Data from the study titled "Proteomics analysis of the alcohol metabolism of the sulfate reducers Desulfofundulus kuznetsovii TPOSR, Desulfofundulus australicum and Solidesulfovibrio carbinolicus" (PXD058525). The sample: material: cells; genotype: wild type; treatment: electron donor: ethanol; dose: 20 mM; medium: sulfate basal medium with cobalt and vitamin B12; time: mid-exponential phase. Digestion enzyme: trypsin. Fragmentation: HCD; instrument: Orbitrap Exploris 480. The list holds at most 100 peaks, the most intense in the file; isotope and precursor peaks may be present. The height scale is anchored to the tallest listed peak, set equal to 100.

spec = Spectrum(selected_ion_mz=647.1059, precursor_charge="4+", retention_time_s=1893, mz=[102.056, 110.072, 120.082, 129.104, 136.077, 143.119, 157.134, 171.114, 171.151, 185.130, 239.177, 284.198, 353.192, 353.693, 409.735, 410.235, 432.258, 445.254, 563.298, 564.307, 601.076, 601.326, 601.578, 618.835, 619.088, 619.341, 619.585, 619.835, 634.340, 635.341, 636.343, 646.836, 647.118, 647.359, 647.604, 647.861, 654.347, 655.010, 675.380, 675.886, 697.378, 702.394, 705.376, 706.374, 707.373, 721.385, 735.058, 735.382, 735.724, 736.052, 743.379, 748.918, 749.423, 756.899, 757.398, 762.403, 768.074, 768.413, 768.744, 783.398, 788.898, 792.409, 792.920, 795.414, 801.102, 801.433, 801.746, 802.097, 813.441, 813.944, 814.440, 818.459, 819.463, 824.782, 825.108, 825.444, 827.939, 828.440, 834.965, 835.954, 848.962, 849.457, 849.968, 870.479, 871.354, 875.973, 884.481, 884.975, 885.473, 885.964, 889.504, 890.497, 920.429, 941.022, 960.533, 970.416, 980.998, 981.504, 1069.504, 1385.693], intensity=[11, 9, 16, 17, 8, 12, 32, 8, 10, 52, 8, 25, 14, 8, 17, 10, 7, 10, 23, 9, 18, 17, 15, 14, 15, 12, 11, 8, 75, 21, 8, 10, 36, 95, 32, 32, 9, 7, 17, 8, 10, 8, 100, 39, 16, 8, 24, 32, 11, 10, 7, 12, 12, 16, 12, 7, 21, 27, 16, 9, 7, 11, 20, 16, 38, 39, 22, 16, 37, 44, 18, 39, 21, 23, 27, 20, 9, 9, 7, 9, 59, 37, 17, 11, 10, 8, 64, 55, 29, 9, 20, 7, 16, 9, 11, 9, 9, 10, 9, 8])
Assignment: IAVVNKLDRPGADFEAALAAMREK
Probability correct: 99%
Mods: none
Formula: C113H189N33O34S
Calculated monoisotopic mass: 2584.3795 Da
Error: +5.8 ppm
Share of listed intensity explained: 66%
Cleavages seen: 15 of 23
Protein: Elongation factor G (fusA, A0A4P6HLY1)
Protein positions: 136-159
Ion assignments:
| m/z | ion |
|---|---|
| 102.056 | imm(E) |
| 120.082 | imm(F) |
| 129.104 | y1-H2O |
| 143.119 | int. AV-CO |
| 157.134 | a2 |
| 171.114 | int. AV |
| 185.130 | b2 |
| 284.198 | b3 |
| 353.192 | y6++ |
| 353.693 | y6++ isotope |
| 409.735 | y7++ |
| 410.235 | y7++ isotope |
| 432.258 | y3 |
| 445.254 | y8++ |
| 563.298 | y4 |
| 601.076 | y22++++ |
| 601.326 | y22++++ isotope |
| 601.578 | y22++++ 2nd isotope |
| 618.835 | y11++ |
| 619.341 | y11++ isotope |
| 634.340 | y5 |
| 635.341 | y5 isotope |
| 636.343 | y5 2nd isotope |
| 654.347 | y18+++ |
| 675.380 | b13++ |
| 675.886 | b13++ isotope |
| 705.376 | y6 |
| 706.374 | y6 isotope |
| 707.373 | y6 2nd isotope |
| 735.058 | y20+++ |
| 748.918 | b14++ |
| 749.423 | b14++ isotope |
| 768.074 | y21+++ |
| 768.413 | y21+++ isotope |
| 768.744 | y21+++ 2nd isotope |
| 788.898 | y15++ |
| 801.102 | y22+++ |
| 801.433 | y22+++ isotope |
| 813.441 | b15++ |
| 813.944 | b15++ isotope |
| 814.440 | b15++ 2nd isotope |
| 818.459 | y7 |
| 819.463 | y7 isotope |
| 824.782 | y23+++ |
| 848.962 | b16++ |
| 849.457 | b16++ isotope |
| 875.973 | b17-NH3++ |
| 884.481 | b17++ |
| 884.975 | b17++ isotope |
| 885.473 | b17++ 2nd isotope |
| 889.504 | y8 |
| 941.022 | b18++ |
| 960.533 | y9 |
| 980.998 | y18++ |
| 981.504 | y18++ isotope |